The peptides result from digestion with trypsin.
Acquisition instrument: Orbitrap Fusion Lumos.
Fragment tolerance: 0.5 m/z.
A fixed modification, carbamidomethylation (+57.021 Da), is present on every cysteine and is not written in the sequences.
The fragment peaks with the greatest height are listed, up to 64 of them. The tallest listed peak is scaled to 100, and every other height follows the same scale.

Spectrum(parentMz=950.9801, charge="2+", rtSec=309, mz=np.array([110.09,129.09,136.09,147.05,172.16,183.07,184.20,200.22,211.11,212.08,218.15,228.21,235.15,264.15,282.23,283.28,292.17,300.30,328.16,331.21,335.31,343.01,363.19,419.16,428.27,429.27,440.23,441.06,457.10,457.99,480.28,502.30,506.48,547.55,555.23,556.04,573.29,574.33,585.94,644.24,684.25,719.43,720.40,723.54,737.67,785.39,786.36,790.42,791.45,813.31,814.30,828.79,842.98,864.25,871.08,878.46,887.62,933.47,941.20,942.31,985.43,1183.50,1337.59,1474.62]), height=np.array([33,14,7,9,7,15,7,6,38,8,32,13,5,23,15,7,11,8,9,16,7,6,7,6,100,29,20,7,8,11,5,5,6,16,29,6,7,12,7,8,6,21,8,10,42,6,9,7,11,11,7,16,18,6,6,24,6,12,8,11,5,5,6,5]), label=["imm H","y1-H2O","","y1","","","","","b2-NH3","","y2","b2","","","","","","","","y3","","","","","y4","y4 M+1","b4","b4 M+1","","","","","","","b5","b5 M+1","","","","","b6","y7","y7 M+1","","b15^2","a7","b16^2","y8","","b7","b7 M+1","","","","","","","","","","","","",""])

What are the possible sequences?
- ARPDDEEGAAVAPGHPLAK: very strong

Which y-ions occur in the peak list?
y1, y2, y3, y4, y7 and y8.

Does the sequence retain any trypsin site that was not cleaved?
Zero.